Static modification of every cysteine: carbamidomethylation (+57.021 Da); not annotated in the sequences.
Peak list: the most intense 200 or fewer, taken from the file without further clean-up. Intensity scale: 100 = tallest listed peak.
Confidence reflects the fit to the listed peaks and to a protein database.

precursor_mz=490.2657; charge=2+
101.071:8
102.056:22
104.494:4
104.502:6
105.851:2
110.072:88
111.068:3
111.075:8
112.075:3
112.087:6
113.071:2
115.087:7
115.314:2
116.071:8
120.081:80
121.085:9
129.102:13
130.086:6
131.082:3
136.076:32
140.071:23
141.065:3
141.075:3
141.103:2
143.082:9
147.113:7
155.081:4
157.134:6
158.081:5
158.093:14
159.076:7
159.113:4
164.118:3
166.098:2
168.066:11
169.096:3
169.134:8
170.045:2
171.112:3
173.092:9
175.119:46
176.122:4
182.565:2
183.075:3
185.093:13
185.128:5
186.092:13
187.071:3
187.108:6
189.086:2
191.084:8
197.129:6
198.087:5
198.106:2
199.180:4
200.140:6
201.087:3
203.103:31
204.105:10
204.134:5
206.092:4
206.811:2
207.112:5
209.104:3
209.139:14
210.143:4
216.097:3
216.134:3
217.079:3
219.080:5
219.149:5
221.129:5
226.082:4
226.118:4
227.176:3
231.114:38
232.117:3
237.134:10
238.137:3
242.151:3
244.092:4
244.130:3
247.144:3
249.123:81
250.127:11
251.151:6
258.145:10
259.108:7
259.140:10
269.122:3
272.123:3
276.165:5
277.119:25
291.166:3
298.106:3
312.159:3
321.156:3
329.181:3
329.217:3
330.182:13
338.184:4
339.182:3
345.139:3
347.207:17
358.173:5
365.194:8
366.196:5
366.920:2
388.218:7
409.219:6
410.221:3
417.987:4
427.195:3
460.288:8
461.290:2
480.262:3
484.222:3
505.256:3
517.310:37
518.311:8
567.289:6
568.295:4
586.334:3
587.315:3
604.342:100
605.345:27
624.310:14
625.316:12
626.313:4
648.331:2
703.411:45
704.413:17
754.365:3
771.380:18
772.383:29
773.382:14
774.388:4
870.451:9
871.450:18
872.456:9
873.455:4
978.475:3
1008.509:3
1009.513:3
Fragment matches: 175.119 is y1 +R; 276.165 is y2 +T; 347.207 is y3 +A; 460.288 is y4 +L; 517.310 is y5 +G; 604.342 is y6 +S; 703.411 is y7 +V; 277.119 is b2 +EF; 158.093 is y1-NH3; 259.140 is y2-NH3; 586.334 is y6-H2O; 587.315 is y6-NH3; 259.108 is b2-H2O; 358.173 is b3-H2O; 102.056 is a1; 249.123 is a2; 155.081 is internal-AT-H2O; 157.134 is internal-LA-CO; 159.113 is internal-VS-CO; 169.096 is internal-VS-H2O; 171.112 is internal-GL; 173.092 is internal-AT; 185.128 is internal-LA; 187.108 is internal-VS; 219.149 is internal-FV-CO; 226.118 is internal-VSG-H2O; 242.151 is internal-GLA; 244.130 is internal-VSG; 247.144 is internal-FV; 258.145 is internal-SGL; 329.181 is internal-SGLA; 112.087 is imm(R-NH3); 120.081 is imm(F); 121.085 is imm(F) 13C; 176.122 is y1 13C; 250.127 is a2 13C; 461.290 is y4 13C; 518.311 is y5 13C; 605.345 is y6 13C; 704.413 is y7 13C
Candidate: EFVSGLATR (0.99)
Modified residues: none
Chemical formula: C43H70N12O14
Share of listed intensity explained: 46%
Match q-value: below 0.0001
Observed mass: 978.517 Da
Another precursor seems to contribute: TENLHVFGSAAYR/3 at m/z 488.91, with 338.184 is y2; 345.139 is b3; 409.219 is y3; 567.289 is y5; 624.310 is y6; 771.380 is y7; 870.451 is y8

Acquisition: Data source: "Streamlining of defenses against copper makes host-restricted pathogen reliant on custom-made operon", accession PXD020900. The sample originates from Bordetella bronchiseptica. Sample conditions: material: cells; medium: Stainer-Scholte medium. Enzymatic digestion was performed using trypsin. Spectra from Q Exactive.